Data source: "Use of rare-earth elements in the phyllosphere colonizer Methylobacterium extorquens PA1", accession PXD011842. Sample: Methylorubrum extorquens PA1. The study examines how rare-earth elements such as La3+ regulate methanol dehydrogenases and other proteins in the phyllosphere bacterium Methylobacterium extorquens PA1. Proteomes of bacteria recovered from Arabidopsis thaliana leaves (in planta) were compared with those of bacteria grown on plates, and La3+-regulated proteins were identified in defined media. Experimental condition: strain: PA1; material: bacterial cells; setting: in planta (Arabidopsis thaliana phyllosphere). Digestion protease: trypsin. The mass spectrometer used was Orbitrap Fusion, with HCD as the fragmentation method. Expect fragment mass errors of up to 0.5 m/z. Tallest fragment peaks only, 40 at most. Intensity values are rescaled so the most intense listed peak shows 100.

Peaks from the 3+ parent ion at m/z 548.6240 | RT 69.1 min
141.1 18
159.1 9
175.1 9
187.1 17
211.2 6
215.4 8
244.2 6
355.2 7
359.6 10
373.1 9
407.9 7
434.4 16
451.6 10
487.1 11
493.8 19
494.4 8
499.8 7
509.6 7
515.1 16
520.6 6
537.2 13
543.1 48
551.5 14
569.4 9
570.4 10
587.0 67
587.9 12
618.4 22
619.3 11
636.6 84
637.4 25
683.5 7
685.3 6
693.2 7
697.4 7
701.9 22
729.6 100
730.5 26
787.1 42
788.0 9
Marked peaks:
175.1	y1 +R
434.4	y3 +MQ
618.4	y5 +AL
493.8	y8++ +RVI
551.5	y9++ +D
587.0	y10++ +A
636.6	y11++ +V
729.6	y13++ +GE
787.1	y14++ +D
187.1	b2 +AD
244.2	b3 +G
373.1	b4 +E
407.9	b8++
355.2	b4-H2O
159.1	a2
619.3	y5 iso1
Best match: ADGEVADRVIALMQR (confidence 0.99)
PTMs: none
Formula: C68H118N22O23S
Theoretical neutral mass: 1642.8461 Da
Error: +2.5 ppm
Share of listed intensity explained: 59%
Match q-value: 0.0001
From protein: General stress protein 17M-like domain-containing protein (KEC54_04070, A0AAX3WH18)
Protein positions: 160-174
Precursor neutral mass: 1642.850 Da